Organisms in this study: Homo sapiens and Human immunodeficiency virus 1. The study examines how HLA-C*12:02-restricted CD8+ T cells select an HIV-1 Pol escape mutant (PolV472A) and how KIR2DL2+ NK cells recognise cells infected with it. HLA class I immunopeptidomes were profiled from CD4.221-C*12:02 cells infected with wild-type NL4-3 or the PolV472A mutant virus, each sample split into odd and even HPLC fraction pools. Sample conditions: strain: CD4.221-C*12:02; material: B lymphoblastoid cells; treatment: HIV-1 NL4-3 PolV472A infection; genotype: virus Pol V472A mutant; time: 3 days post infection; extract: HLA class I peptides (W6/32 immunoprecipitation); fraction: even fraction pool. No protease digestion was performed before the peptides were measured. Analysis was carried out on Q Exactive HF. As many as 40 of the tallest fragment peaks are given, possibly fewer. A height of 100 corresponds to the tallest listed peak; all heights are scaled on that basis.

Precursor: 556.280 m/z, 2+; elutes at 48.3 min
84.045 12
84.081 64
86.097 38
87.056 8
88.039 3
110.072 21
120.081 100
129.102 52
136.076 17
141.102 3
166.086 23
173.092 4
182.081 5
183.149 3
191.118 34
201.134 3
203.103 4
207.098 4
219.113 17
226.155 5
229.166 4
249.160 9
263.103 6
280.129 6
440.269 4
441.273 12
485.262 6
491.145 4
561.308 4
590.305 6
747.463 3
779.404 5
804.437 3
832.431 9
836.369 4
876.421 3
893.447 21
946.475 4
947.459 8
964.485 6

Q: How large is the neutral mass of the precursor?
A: 1110.545 Da [(m/z − 1.00728) × 2].

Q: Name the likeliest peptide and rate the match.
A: FANTRIENF (99%)

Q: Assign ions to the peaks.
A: 84.045 (immonium E-H2O), 86.097 (immonium L/I), 87.056 (immonium N), 120.081 (immonium F), 166.086 (y1), 191.118 (a2), 219.113 (b2), 263.103 (y2-NH3), 280.129 (y2), 590.305 (b5), 779.404 (y6), 804.437 (a7), 832.431 (b7), 876.421 (y7-NH3), 893.447 (y7), 946.475 (b8), 947.459 (y8-NH3), 964.485 (y8)